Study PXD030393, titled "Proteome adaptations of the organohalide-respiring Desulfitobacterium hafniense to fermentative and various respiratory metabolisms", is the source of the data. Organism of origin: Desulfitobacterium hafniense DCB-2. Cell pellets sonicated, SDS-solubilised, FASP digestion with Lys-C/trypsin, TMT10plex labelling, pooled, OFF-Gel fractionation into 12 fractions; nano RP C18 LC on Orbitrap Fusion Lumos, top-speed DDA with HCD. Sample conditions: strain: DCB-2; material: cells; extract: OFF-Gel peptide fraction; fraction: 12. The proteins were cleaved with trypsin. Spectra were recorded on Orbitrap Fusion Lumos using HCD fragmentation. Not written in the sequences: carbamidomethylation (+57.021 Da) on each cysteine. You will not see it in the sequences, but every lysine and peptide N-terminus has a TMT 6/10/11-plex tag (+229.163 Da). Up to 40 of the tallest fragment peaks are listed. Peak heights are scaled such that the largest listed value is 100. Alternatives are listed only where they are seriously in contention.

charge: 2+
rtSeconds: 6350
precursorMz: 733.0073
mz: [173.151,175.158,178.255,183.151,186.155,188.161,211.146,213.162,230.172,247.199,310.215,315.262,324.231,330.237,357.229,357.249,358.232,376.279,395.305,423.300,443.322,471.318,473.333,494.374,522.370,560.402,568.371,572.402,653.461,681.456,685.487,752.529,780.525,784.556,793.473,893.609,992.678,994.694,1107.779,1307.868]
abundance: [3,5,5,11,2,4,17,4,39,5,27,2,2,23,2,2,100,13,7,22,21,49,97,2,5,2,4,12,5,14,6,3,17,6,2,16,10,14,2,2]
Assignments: 183.151 int(IP-CO) | 211.146 int(IP) | 213.162 int(IV) | 230.172 tag ion | 310.215 int(PIV) | 324.231 int(IPI) | 330.237 a1 | 358.232 b1 | 376.279 y1 | 423.300 int(IPIV) | 443.322 a2 | 471.318 b2 | 473.333 y2 | 522.370 int(PIVLV) | 568.371 b3 | 572.402 y3 | 653.461 a4 | 681.456 b4 | 685.487 y4 | 752.529 a5 | 780.525 b5 | 784.556 y5 | 893.609 b6 | 992.678 b7 | 994.694 y7 | 1107.779 y8
ID: QIPIVLVPK - 0.99
PTMs: only the fixed ones; Precursor error: +10.6 ppm; Intensity explained: 93%; Cleavages seen: 8 of 8; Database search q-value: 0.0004; Taxon: Desulfitobacterium hafniense; Measured neutral mass: 1464.000 Da; Residues whose order the peaks leave open: none